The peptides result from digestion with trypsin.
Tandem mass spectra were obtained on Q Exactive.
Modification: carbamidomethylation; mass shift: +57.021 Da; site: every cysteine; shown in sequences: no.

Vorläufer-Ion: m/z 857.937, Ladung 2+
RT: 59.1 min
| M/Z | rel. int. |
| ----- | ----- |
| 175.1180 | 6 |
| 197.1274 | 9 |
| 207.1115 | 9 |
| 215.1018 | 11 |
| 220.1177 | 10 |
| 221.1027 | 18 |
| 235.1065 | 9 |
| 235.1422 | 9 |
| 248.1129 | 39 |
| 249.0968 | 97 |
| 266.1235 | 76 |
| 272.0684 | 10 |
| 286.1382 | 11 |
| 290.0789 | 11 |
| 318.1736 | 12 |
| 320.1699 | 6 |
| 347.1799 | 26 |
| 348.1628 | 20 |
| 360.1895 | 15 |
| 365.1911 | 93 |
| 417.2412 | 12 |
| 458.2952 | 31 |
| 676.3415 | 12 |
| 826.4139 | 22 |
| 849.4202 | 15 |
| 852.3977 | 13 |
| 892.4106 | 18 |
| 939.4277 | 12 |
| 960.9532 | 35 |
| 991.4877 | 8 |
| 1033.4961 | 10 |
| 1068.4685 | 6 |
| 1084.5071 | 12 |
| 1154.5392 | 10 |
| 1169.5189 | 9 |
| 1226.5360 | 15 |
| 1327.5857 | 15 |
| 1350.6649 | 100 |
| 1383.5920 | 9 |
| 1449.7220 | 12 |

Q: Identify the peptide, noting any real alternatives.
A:
- QHVPVYVSEQMVGNK: 99%

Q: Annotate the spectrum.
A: 318.1736 = y3+, 417.2412 = y4+, 676.3415 = y6+, 892.4106 = y8+, 991.4877 = y9+, 1154.5392 = y10+, 1350.6649 = y12+, 1449.7220 = y13+, 266.1235 = b2+, 365.1911 = b3+, 248.1129 = b2-H2O+, 249.0968 = b2-NH3+, 347.1799 = b3-H2O+, 348.1628 = b3-NH3+, 849.4202 = precursor-NH3++, 197.1274 = internal VP, 360.1895 = internal PVY